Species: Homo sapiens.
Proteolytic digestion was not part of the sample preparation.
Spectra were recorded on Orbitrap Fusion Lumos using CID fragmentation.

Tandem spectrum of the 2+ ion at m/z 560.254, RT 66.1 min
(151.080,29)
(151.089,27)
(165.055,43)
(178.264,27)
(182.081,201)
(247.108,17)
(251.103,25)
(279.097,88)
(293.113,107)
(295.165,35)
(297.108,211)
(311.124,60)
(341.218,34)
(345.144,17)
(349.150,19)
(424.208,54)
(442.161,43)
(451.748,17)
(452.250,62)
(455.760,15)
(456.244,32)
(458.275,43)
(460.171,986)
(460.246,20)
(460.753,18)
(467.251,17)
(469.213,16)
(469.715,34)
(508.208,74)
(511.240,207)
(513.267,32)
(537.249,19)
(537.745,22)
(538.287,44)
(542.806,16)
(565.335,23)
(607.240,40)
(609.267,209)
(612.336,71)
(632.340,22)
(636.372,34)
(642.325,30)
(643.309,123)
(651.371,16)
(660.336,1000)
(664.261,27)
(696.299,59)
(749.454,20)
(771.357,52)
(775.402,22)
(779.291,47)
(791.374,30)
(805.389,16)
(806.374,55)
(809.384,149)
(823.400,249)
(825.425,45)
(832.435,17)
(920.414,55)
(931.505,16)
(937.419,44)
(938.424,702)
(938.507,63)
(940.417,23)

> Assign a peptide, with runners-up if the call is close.
  IINDGFYDY - 99%

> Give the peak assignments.
182.081 y1 | 279.097 y2-H2O | 297.108 y2 | 341.218 b3 | 442.161 y3-H2O | 456.244 b4 | 460.171 y3 | 513.267 b5 | 607.240 y4 | 632.340 a6 | 642.325 b6-H2O | 643.309 b6-NH3 | 660.336 b6 | 664.261 y5 | 779.291 y6 | 805.389 b7-H2O | 806.374 b7-NH3 | 823.400 b7 | 920.414 b8-H2O | 938.424 b8
Probable second peptide in the scan: FSNPYSIEY (2+), giving 311.124 y2 | 349.150 b3 | 424.208 y3 | 511.240 y4 | 609.267 b5 | 696.299 b6 | 771.357 y6 | 809.384 b7